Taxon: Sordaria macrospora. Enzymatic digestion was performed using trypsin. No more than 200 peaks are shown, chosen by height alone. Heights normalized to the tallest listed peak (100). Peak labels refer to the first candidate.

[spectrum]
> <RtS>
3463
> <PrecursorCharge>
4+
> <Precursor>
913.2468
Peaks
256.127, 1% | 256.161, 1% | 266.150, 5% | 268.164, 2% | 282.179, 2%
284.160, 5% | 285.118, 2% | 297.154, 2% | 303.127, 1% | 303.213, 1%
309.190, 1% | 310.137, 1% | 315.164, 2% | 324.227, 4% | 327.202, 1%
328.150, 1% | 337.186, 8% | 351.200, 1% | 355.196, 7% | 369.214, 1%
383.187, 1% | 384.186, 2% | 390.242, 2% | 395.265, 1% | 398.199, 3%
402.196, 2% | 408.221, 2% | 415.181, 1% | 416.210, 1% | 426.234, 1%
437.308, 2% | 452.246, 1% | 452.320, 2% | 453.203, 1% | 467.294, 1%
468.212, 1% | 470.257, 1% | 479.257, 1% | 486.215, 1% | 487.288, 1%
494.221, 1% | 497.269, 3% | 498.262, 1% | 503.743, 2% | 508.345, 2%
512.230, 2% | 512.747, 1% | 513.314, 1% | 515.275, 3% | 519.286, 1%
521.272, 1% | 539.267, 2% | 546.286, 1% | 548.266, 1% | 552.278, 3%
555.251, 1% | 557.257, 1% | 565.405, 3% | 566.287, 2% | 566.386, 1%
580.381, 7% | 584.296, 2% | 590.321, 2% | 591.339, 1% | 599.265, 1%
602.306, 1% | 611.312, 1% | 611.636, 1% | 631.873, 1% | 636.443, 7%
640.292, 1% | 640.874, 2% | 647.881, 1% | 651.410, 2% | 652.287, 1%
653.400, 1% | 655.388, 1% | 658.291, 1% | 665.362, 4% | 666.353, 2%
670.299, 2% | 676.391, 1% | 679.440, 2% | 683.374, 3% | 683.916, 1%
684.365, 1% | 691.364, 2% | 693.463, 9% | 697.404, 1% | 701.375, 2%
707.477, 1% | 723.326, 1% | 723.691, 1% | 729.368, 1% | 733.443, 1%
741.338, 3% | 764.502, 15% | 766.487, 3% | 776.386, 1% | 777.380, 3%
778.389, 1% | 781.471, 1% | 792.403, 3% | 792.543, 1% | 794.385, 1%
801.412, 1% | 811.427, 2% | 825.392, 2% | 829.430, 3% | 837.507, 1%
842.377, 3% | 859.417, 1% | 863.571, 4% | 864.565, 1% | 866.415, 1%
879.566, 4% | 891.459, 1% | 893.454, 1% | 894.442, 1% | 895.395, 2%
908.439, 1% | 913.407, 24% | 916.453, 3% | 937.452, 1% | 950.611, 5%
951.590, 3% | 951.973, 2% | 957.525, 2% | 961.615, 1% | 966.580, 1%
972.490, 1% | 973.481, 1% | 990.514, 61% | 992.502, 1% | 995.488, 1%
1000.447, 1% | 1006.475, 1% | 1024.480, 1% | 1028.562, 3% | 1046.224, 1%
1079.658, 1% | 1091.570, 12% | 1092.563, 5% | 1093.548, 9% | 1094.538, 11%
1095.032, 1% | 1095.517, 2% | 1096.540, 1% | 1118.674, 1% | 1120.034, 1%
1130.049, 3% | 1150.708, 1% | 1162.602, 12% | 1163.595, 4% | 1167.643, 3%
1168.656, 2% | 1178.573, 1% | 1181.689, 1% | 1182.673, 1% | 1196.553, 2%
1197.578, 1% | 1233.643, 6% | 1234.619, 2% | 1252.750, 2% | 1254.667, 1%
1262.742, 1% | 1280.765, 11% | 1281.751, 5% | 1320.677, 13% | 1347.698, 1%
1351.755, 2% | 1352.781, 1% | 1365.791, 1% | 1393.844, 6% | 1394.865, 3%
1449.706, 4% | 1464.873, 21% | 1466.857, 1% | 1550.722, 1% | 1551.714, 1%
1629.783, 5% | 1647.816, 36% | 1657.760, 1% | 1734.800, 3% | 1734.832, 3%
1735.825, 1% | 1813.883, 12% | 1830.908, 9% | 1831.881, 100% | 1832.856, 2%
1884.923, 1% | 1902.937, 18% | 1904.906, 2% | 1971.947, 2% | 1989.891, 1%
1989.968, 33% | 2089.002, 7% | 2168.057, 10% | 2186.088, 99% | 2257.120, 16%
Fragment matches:
* 256.127 = int(SAP)
* 266.150 = int(PVS-H2O)
* 268.164 = int(APV)
* 282.179 = int(IAP)
* 284.160 = int(PVS)
* 285.118 = int(SQS-H2O)
* 297.154 = b3-H2O
* 303.127 = int(SQS)
* 303.213 = y2
* 310.137 = int(PTE-H2O)
* 315.164 = b3
* 324.227 = int(PIL)
* 328.150 = int(PTE)
* 337.186 = y6-H2O++
* 355.196 = int(APVS)
* 384.186 = b4-H2O
* 390.242 = y3
* 395.265 = int(LIAP)
* 402.196 = b4
* 415.181 = int(SPTE)
* 416.210 = int(SQSL)
* 437.308 = int(PILI)
* 452.246 = int(PVSAP)
* 452.320 = int(KPIL)
* 470.257 = b10-H2O++
* 486.215 = int(PTESA)
* 487.288 = a5
* 497.269 = b5-H2O
* 498.262 = b5-NH3
* 508.345 = int(PILIA)
* 512.230 = int(PSPTE)
* 515.275 = b5
* 519.286 = y4
* 546.286 = y10++
* 557.257 = int(PTESAA)
* 584.296 = b6-H2O
* 590.321 = y5
* 599.265 = int(PSPTES)
* 602.306 = b6
* 611.312 = y18+++
* 631.873 = b13-H2O++
* 640.874 = b13++
* 683.374 = b7-H2O
* 684.365 = b7-NH3
* 691.364 = y6
* 701.375 = b7
* 729.368 = y22+++
* 781.471 = b16++
* 792.403 = y7
* 811.427 = b9-H2O
* 829.430 = b9
* 859.417 = y17-NH3++
* 893.454 = y8
* 916.453 = y18++
* 951.973 = y19++
* 957.525 = b10
* 972.490 = y9-H2O
* 973.481 = y9-NH3
* 990.514 = y9
* 995.488 = y20++
* 1091.570 = y10
* 1093.548 = y22++
* 1162.602 = y11
* 1163.595 = y11 isotope
* 1167.643 = b12
* 1168.656 = b12 isotope
* 1233.643 = y12
* 1252.750 = a13
* 1262.742 = b13-H2O
* 1280.765 = b13
* 1320.677 = y13
* 1393.844 = b14
* 1449.706 = y14
* 1464.873 = b15
* 1629.783 = y16-H2O
* 1647.816 = y16
* 1734.832 = y17
* 1735.825 = y17 isotope
* 1813.883 = y18-H2O
* 1831.881 = y18
* 1884.923 = y19-H2O
* 1902.937 = y19
* 1971.947 = y20-H2O
* 1989.968 = y20
* 2089.002 = y21
* 2168.057 = y22-H2O
* 2186.088 = y22
* 2257.120 = y23
Ranking:
#1 VSQSLSVGAKPILIAPVSAPSPTESAATPTTTAESKR, almost certain
PTMs: none; Molecular formula: C158H269N43O55; Calculated monoisotopic mass: 3648.9574 Da; Mass error: +0.2 ppm; Cleavages seen: 30 of 36; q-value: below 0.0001; From protein: Uncharacterized protein (SMACR_01291, A0A8S8ZZR1); Species: Sordaria macrospora; Precursor neutral mass: 3648.958 Da; Order not fixed by the main ion series: V1-Q3, G8-A9, P11-I12, P22-T23, K36-R37